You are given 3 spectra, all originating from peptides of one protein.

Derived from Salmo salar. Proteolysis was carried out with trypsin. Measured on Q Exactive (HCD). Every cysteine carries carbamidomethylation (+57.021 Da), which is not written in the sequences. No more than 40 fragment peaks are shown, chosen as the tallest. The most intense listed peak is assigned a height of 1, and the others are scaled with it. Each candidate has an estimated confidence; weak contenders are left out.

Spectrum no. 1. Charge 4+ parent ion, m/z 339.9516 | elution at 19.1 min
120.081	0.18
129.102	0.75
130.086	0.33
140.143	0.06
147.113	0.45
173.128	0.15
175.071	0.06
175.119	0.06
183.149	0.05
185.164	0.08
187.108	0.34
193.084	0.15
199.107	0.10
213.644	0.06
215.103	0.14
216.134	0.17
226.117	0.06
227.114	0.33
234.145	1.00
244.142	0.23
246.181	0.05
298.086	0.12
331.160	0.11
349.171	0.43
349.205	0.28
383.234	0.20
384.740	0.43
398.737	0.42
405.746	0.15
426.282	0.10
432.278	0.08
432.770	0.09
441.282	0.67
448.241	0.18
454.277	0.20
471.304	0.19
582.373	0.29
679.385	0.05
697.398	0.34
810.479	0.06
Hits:
#1 SRPLKDVLVDSK (99%)
Fragment assignments:
120.081	0.18 ?
129.102	0.75 y1-H2O
130.086	0.33 y1-NH3
140.143	0.06 ?
147.113	0.45 y1
173.128	0.15 ?
175.071	0.06 ?
175.119	0.06 ?
183.149	0.05 ?
185.164	0.08 ?
187.108	0.34 int DV-CO
193.084	0.15 ?
199.107	0.10 ?
213.644	0.06 ?
215.103	0.14 int DV
216.134	0.17 y2-H2O
226.117	0.06 ?
227.114	0.33 b2-NH3
234.145	1.00 y2
244.142	0.23 b2
246.181	0.05 ?
298.086	0.12 ?
331.160	0.11 y3-H2O
349.171	0.43 y3
349.205	0.28 b6^2+
383.234	0.20 ?
384.740	0.43 ?
398.737	0.42 b7^2+
405.746	0.15 ?
426.282	0.10 a4
432.278	0.08 ?
432.770	0.09 ?
441.282	0.67 ?
448.241	0.18 y4
454.277	0.20 b4
471.304	0.19 ?
582.373	0.29 b5
679.385	0.05 b6-H2O
697.398	0.34 b6
810.479	0.06 ?

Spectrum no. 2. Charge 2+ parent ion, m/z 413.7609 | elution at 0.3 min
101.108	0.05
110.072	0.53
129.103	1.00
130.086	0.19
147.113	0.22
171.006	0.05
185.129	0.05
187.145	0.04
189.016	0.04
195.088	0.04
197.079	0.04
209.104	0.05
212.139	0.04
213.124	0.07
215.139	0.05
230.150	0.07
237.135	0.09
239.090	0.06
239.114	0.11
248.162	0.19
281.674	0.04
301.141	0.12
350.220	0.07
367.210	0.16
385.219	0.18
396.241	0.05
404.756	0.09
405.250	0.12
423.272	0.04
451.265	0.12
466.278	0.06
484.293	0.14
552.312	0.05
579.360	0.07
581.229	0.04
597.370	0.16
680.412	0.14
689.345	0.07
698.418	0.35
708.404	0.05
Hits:
#1 KTIVHTK (99%)
Fragment assignments:
101.108	0.05 a1
110.072	0.53 imm(H)
129.103	1.00 y1-H2O
130.086	0.19 y1-NH3
147.113	0.22 y1
171.006	0.05 ?
185.129	0.05 ?
187.145	0.04 int TI-CO
189.016	0.04 ?
195.088	0.04 ?
197.079	0.04 ?
209.104	0.05 ?
212.139	0.04 b2-H2O
213.124	0.07 b2-NH3
215.139	0.05 int TI
230.150	0.07 b2
237.135	0.09 int VH
239.090	0.06 ?
239.114	0.11 int HT
248.162	0.19 y2
281.674	0.04 b5-NH3^2+
301.141	0.12 ?
350.220	0.07 int IVH
367.210	0.16 y3-H2O
385.219	0.18 y3
396.241	0.05 ?
404.756	0.09 p-H2O^2+
405.250	0.12 p-NH3^2+
423.272	0.04 ?
451.265	0.12 int TIVH
466.278	0.06 y4-H2O
484.293	0.14 y4
552.312	0.05 ?
579.360	0.07 b5
581.229	0.04 ?
597.370	0.16 y5
680.412	0.14 b6
689.345	0.07 ?
698.418	0.35 y6
708.404	0.05 ?

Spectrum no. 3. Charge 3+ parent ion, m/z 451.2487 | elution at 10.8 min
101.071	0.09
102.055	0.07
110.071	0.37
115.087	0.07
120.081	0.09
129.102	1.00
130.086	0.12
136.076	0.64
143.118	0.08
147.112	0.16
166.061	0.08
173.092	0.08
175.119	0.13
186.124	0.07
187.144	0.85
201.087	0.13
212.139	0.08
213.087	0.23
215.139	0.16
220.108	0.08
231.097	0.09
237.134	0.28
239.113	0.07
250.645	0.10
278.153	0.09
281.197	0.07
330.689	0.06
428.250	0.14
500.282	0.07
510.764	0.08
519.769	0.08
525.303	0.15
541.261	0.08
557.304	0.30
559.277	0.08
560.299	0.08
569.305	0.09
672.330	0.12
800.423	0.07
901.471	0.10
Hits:
#1 TIVHTKDGPVER (99%)
Fragment assignments:
101.071	0.09 ?
102.055	0.07 imm(E)
110.071	0.37 imm(H)
115.087	0.07 ?
120.081	0.09 ?
129.102	1.00 ?
130.086	0.12 ?
136.076	0.64 ?
143.118	0.08 ?
147.112	0.16 ?
166.061	0.08 ?
173.092	0.08 ?
175.119	0.13 y1
186.124	0.07 ?
187.144	0.85 a2
201.087	0.13 ?
212.139	0.08 ?
213.087	0.23 ?
215.139	0.16 b2
220.108	0.08 ?
231.097	0.09 ?
237.134	0.28 ?
239.113	0.07 ?
250.645	0.10 y4^2+
278.153	0.09 ?
281.197	0.07 ?
330.689	0.06 ?
428.250	0.14 ?
500.282	0.07 y4
510.764	0.08 y9-H2O^2+
519.769	0.08 y9^2+
525.303	0.15 ?
541.261	0.08 ?
557.304	0.30 y5
559.277	0.08 ?
560.299	0.08 y10-H2O^2+
569.305	0.09 y10^2+
672.330	0.12 y6
800.423	0.07 y7
901.471	0.10 y8

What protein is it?
Fibrinogen alpha chain (LOC106578169, A0A1S3N9Y0).

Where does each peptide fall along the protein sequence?
SRPLKDVLVDSK (223-234), KTIVHTK (372-378), TIVHTKDGPVER (373-384).

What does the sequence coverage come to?
The sequence coverage is 25 of 503 residues, equal to 5%.